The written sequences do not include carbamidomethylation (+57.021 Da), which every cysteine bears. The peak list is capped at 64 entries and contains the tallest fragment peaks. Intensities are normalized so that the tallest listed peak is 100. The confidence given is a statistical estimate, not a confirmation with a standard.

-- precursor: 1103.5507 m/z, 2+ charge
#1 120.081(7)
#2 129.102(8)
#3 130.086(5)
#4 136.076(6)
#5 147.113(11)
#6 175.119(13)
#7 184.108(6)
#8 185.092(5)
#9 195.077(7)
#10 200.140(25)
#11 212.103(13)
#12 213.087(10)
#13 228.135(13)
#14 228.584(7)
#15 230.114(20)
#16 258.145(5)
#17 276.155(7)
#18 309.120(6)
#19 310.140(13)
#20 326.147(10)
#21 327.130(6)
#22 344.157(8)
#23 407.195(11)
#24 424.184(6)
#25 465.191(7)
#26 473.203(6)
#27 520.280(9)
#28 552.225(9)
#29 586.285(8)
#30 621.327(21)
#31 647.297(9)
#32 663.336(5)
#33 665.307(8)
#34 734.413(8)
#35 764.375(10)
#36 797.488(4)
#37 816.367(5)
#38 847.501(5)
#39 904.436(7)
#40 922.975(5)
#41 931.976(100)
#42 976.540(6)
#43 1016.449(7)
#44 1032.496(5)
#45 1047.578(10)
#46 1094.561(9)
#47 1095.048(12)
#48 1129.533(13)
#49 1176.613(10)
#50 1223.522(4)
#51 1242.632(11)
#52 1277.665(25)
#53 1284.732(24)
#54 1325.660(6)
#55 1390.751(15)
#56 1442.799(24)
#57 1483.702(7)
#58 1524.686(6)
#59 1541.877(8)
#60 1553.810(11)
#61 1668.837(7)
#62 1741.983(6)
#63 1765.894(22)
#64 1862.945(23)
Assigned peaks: y1 at 147.11; y2 at 276.16; y3 at 407.20; y4 at 520.28; y5 at 621.33; y6 at 734.41; y7 at 847.50; y8 at 976.54; y9 at 1047.58; y10 at 1176.61; y11 at 1277.67; y12 at 1390.75; y13 at 1553.81; y14 at 1668.84; y15 at 1765.89; y16 at 1862.95; y16++ at 931.98; b2 at 230.11; b3 at 344.16; y1-H2O at 129.10; y1-NH3 at 130.09; y2-H2O at 258.15; y16-H2O++ at 922.98; b2-H2O at 212.10; b2-NH3 at 213.09; b3-H2O at 326.15; b3-NH3 at 327.13; b4-NH3 at 424.18; p-NH3++ at 1095.05; PPD internal at 310.14; PPDY internal at 473.20; PPDYL internal at 586.29; imm Y at 136.08
Candidates, best first: {"QTNPPDYLTEAELITLMEK": "near certain"}
PTMs: none; Calculated mass: 2205.0875 Da; Explained intensity: 61%; Source protein: DNA topoisomerase 3-beta-1 (TOP3B, O95985); Precursor neutral mass: 2205.087 Da

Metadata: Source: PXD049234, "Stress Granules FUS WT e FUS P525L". The biological material was derived from Homo sapiens. Sample conditions: material: stress granule immunoprecipitate; genotype: FUS P525L; treatment: anti-GFP pull-down (GFP-G3BP1); stress: sodium arsenite 0.5 mM. Proteolysis was carried out with trypsin. MS/MS on Orbitrap Exploris 480, fragmentation by HCD.